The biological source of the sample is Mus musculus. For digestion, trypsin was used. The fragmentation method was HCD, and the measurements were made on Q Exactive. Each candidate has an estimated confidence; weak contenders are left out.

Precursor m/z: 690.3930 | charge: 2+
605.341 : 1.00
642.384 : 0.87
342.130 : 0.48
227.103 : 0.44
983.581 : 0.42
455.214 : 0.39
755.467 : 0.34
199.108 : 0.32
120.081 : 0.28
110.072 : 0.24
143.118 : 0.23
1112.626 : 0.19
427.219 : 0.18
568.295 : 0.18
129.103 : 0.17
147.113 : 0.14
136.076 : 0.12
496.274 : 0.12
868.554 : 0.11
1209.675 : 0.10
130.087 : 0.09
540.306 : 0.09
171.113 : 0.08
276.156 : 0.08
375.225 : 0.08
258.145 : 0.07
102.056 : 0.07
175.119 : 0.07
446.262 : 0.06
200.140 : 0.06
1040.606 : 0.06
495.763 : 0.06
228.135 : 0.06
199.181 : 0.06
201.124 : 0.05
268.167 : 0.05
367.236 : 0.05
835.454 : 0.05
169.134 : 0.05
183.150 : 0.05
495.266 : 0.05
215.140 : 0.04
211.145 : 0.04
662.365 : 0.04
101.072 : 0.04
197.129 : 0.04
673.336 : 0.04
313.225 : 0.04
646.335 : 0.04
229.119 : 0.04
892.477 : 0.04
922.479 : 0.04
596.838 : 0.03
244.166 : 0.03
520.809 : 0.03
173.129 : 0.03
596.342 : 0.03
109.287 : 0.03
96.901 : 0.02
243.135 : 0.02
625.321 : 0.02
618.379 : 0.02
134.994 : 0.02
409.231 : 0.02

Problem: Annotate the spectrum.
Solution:
mz,ion
147.113,y1
276.156,y2
375.225,y3
446.262,y4
642.384,y6
755.467,y7
868.554,y8
983.581,y9
1112.626,y10
1209.675,y11
605.341,y11²⁺
171.113,b2
268.167,b3
625.321,b6
835.454,b8
129.103,y1-H2O
130.087,y1-NH3
258.145,y2-H2O
596.342,y11-H2O²⁺
143.118,a2
169.134,int(PV-CO)
183.150,int(IP-CO)
197.129,int(PV)
199.108,int(PE-CO)
201.124,int(DI-CO)
211.145,int(IP)
227.103,int(PE)
229.119,int(DI)
342.130,int(PED)
367.236,int(PVAV)
455.214,int(IPED)
568.295,int(PEDII)
102.056,immonium E
596.838,y11-H2O²⁺ isotope

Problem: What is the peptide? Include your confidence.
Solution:
1. GIPEDIIPVAVEK (confidence 0.99)

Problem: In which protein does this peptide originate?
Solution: Carboxylesterase 1F (Ces1f, Q91WU0), residues 388 to 400.

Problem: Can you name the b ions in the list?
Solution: b2, b3, b6 and b8.

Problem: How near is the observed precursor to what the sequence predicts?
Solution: Using the theoretical m/z of 690.3927, one obtains an error of +0.5 ppm.

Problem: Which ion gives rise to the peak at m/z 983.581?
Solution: Ion: y9. m/z: 983.581. Corresponds to the last 9 residues (DIIPVAVEK), charge 1+.